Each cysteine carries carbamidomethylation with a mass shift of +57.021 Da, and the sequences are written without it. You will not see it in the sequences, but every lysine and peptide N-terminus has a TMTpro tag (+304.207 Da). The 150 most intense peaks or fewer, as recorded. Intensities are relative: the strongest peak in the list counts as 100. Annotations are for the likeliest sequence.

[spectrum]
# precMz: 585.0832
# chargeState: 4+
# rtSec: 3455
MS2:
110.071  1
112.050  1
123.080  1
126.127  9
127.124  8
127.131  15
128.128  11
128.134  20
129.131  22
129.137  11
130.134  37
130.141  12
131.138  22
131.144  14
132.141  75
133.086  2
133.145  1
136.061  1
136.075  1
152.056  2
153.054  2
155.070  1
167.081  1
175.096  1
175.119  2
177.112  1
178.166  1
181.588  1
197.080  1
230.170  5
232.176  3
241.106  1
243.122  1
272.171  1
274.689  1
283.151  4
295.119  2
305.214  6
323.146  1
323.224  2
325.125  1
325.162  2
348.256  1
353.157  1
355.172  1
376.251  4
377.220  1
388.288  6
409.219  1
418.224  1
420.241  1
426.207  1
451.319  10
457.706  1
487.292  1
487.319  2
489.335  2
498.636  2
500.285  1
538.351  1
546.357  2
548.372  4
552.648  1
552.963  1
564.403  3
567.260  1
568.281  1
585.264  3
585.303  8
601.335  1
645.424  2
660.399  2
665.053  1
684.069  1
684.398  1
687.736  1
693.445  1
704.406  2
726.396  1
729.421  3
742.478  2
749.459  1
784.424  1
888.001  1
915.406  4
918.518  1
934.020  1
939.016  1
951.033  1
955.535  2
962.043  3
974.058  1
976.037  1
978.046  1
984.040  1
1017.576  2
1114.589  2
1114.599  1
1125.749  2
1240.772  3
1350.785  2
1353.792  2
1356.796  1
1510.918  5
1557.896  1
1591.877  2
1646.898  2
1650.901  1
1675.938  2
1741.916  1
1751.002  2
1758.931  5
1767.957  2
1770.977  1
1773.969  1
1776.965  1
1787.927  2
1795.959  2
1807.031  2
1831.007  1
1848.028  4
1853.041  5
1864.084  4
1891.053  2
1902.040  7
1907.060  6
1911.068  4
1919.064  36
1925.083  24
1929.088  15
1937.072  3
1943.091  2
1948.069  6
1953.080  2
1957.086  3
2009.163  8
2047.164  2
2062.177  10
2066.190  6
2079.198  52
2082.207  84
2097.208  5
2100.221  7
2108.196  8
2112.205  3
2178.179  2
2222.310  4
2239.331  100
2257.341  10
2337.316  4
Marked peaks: 126.13 = reporter, 127.12 = reporter, 127.13 = reporter, 128.13 = reporter, 128.13 = reporter, 129.13 = reporter, 129.14 = reporter, 130.13 = reporter, 130.14 = reporter, 131.14 = reporter, 131.14 = reporter, 132.14 = reporter, 133.15 = reporter, 305.21 = tag ion, 348.26 = a1, 376.25 = b1, 451.32 = y1, 489.34 = b2, 500.29 = b7-H3PO4 2+, 546.36 = b3, 564.40 = y2, 660.40 = b4, 693.45 = y3, 729.42 = b5-H3PO4, 1114.59 = b8-H3PO4, 1125.75 = y4, 1240.77 = y5, 1510.92 = y7, 1675.94 = b10-H3PO4, 1751.00 = y10-H3PO4, 1864.08 = y11-H3PO4, 2337.32 = parent
Suggested sequence: ALGNS[+79.9663]NRDKEIK [very likely, 90%]
Molecular formula: C79[13C]21H173N22[15N]6O32P
Calculated mass: 2336.3035 Da
Error: +0.1 ppm
Matched intensity: 36%
Cleavages seen: 10 of 11
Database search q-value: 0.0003
From protein: Serine/threonine-protein kinase MRCK beta (Cdc42bpb, Q7TT50)
Species: Mus musculus
Neutral mass: 2336.304 Da

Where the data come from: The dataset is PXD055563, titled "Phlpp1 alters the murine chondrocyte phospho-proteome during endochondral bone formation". Derived from Mus musculus. Protease for the digest: trypsin. Instrument: Orbitrap Fusion Lumos.